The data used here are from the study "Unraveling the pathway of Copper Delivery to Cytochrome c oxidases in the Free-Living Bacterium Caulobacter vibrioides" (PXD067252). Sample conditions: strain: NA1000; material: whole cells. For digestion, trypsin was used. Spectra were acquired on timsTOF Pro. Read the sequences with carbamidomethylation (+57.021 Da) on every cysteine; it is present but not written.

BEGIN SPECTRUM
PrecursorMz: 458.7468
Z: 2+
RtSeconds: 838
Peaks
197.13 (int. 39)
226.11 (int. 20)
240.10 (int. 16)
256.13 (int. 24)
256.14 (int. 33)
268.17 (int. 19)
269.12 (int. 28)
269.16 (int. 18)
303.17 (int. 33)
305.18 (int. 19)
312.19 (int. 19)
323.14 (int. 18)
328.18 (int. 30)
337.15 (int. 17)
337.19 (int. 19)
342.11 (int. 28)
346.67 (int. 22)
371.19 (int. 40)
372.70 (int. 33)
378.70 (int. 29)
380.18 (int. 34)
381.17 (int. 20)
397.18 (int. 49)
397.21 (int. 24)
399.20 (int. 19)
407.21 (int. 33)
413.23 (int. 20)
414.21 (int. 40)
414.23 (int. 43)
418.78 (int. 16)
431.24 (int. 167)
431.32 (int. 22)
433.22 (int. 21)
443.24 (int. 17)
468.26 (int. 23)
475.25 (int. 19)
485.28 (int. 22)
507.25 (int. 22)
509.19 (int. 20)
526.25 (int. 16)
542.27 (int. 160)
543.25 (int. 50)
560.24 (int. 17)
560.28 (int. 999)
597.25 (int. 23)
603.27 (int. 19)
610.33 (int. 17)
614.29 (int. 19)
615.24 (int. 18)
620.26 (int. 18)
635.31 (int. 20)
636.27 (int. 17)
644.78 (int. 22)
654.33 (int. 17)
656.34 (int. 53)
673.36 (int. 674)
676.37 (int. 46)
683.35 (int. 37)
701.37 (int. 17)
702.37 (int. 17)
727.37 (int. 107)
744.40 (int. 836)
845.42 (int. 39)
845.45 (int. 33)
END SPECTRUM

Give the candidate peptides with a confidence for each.
* ATALEQQR (99%)

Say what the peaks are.
303.17 → y2
431.24 → y3
560.28 → y4
673.36 → y5
337.19 → y5²⁺
744.40 → y6
372.70 → y6²⁺
845.45 → y7
413.23 → y3-H2O
414.21 → y3-NH3
542.27 → y4-H2O
543.25 → y4-NH3
656.34 → y5-NH3
328.18 → y5-H2O²⁺
727.37 → y6-NH3
414.23 → y7-H2O²⁺
226.11 → b3-H2O